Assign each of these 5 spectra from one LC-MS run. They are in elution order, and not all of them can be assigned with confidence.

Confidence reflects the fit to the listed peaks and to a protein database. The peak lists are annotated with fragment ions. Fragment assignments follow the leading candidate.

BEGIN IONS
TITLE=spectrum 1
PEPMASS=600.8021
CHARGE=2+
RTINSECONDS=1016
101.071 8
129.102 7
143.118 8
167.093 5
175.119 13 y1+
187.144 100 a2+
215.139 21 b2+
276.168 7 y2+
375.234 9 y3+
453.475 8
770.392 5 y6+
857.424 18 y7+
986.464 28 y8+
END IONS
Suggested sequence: TLESSNH[Carbamidomethyl]VTR
Confidence: fair, 70%

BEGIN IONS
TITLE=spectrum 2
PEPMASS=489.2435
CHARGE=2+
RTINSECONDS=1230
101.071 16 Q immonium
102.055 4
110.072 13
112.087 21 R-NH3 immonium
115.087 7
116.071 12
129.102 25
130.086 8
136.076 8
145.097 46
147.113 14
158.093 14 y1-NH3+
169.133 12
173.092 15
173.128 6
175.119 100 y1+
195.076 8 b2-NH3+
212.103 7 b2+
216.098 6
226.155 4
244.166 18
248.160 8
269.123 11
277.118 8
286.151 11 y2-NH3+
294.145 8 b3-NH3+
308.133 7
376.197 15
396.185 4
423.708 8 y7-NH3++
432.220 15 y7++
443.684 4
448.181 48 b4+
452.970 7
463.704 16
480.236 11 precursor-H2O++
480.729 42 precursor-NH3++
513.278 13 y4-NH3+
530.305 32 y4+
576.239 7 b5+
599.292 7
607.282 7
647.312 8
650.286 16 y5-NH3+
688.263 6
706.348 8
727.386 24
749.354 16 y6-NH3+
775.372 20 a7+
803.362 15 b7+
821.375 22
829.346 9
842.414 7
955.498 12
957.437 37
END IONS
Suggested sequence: NPVDQVQR with a sodium ion in place of a proton (+21.982 Da); the site is not settled
Confidence: good, 90%

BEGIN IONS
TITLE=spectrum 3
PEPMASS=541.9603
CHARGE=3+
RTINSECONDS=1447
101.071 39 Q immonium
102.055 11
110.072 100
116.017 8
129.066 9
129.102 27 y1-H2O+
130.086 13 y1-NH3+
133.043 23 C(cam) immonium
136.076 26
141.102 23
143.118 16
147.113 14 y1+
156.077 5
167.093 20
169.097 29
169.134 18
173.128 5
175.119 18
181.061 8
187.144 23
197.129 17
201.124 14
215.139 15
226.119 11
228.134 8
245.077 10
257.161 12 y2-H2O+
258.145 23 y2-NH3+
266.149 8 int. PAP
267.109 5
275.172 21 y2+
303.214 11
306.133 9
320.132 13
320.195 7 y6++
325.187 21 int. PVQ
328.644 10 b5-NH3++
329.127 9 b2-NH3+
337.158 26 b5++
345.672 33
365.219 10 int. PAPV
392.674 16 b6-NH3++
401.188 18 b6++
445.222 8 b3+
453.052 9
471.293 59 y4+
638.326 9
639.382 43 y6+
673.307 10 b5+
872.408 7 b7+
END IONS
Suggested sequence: [Carbamidomethyl]-C[Carbamidomethyl]KVNNQALPAPVQK
Confidence: tentative, 60%
Close rivals: C[Carbamidomethyl]K[Carbamidomethyl]VNNQALPAPVQK, speculative, 15%
These differ only in where the modification sits.

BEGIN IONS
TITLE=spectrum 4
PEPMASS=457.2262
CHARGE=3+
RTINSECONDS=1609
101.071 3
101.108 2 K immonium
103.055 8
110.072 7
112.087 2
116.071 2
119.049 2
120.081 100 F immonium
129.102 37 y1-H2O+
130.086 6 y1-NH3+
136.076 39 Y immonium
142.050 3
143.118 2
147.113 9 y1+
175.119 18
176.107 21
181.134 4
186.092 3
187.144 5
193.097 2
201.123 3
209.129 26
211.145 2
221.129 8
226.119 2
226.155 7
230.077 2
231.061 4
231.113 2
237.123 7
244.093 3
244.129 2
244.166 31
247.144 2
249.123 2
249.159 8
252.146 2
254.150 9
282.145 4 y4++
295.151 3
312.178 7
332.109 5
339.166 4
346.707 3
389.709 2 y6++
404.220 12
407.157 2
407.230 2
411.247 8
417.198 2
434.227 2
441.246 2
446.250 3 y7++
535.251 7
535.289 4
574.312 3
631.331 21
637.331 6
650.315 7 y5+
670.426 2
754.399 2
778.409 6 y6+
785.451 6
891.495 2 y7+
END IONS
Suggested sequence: YEGEIKSFPD[Carbamidomethyl]K
Confidence: tentative, 50%
Close rivals: YEGEIKSFD[Carbamidomethyl]PK, speculative, 5%
These differ by one swap of neighbours.

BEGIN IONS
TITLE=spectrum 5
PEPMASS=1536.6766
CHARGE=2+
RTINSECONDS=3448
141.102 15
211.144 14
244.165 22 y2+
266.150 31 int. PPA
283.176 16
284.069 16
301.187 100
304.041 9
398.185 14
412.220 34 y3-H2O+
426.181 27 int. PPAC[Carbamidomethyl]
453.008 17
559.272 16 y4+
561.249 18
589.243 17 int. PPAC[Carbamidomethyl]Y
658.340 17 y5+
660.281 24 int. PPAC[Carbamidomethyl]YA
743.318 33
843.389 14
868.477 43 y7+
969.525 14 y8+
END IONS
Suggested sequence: C[Carbamidomethyl]C[Carbamidomethyl]AEADPPAC[Carbamidomethyl]YATVFDQFTPLVEE[Carbamidomethyl]PK
Confidence: speculative, 15%
Close rivals: C[Carbamidomethyl]C[Carbamidomethyl]AEADPPAC[Carbamidomethyl]YATVFDQFTPLVEEPK[Carbamidomethyl], speculative, 15%; C[Carbamidomethyl]C[Carbamidomethyl]AEADPPAC[Carbamidomethyl]YATVFDQFTPLVE[Carbamidomethyl]EPK, speculative, 5%
These differ only in where the modification sits.

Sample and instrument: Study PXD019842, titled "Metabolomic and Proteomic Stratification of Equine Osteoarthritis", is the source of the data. The sample derives from Equus caballus. Synovial fluid treated with hyaluronidase and filtered; native or ProteoMiner-depleted; trypsin (plus Lys-C for depleted) digestion; nanoLC Q Exactive, 60, 90 or 120 min gradients. The sample: material: synovial fluid; extract: native (no depletion). Digest: trypsin. Instrument = Q Exactive.